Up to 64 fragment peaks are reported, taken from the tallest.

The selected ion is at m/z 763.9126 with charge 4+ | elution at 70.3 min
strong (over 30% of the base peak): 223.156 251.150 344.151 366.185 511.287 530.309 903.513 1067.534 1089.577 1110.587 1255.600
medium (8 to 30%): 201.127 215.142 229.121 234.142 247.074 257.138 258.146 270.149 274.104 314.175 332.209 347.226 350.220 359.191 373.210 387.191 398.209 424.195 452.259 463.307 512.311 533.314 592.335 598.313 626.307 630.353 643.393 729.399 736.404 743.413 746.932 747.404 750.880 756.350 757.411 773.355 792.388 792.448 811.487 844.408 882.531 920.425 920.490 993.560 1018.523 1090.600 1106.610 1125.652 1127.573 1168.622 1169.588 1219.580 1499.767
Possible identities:
1) HIVLESGKEILTGDVGTTIADPYLHFVK | 90%
Mods: none
Formula: C140H222N34O42
Precursor mass error: -2.2 ppm
Explained intensity: 37%
Observed mass: 3051.621 Da
Order not shown by the fragments: H1-I2, S6-G7, K8-I10, L11-I19, P22-Y23, H25-K28
What each peak is: 530.309 (y4) | 643.393 (y5) | 903.513 (y7) | 452.259 (y7 2+) | 1018.523 (y8) | 1089.577 (y9) | 251.150 (b2) | 350.220 (b3) | 463.307 (b4) | 592.335 (b5) | 736.404 (b7) | 1106.610 (b10) | 332.209 (b3-H2O) | 223.156 (a2) | 258.146 (int(VGT)) | 274.104 (int(ESG)) | 359.191 (int(VGTT)) | 373.210 (int(GTTI)) | 387.191 (int(LESG))

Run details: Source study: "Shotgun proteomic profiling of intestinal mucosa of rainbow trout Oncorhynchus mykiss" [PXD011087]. Sample species: Oncorhynchus mykiss. Sample details: material: posterior intestinal mucosa; treatment: Yersinia ruckeri biotype 1 (CSF007-82) bath exposure; time: 3 days post exposure; extract: FASP tryptic digest. Enzyme: trypsin. These spectra were measured on TripleTOF 5600.